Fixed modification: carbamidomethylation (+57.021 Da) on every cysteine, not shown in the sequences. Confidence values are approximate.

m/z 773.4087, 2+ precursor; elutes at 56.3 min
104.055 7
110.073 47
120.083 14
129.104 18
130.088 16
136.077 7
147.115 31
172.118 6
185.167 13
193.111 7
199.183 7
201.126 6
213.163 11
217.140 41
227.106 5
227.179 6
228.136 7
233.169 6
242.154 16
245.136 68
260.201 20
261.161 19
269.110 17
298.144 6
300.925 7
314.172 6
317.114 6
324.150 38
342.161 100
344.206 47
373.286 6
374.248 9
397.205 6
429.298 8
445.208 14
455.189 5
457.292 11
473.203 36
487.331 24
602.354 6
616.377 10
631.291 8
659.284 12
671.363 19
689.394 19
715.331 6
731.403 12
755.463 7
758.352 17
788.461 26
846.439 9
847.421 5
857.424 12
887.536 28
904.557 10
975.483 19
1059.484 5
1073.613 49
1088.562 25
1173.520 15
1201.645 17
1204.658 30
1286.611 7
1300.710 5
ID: GFHMWVVSDNLLK - 99%
PTMs: none
Molecular formula: C72H108N18O18S
Theoretical neutral mass: 1544.7810 Da
Precursor error: +14.1 ppm
Share of listed intensity explained: 61%
Measured neutral mass: 1544.803 Da
Order not fixed by the main ion series: G1-F2
Labelled peaks: 104.055 = M immonium | 110.073 = H immonium | 120.083 = F immonium | 129.104 = y(1)-H2O+ | 130.088 = y(1)-NH3+ | 147.115 = y(1)+ | 199.183 = LL-CO internal | 227.179 = LL internal | 228.136 = NL internal | 260.201 = y(2)+ | 269.110 = HM internal | 317.114 = SDN internal | 324.150 = b(3)-H2O+ | 342.161 = b(3)+ | 373.286 = y(3)+ | 445.208 = a(4)+ | 455.189 = b(4)-H2O+ | 473.203 = b(4)+ | 487.331 = y(4)+ | 602.354 = y(5)+ | 631.291 = a(5)+ | 659.284 = b(5)+ | 671.363 = y(11)++ | 689.394 = y(6)+ | 758.352 = b(6)+ | 788.461 = y(7)+ | 857.424 = b(7)+ | 887.536 = y(8)+ | 1059.484 = b(9)+ | 1073.613 = y(9)+ | 1173.520 = b(10)+ | 1204.658 = y(10)+ | 1286.611 = b(11)+

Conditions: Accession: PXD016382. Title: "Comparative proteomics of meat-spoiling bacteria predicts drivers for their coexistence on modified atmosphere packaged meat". Conditions of this sample: material: bacterial cells; medium: meat simulation medium; time: exponential growth phase. The enzyme used for digestion was trypsin. MS2 spectra: HCD, acquired on Q Exactive HF-X.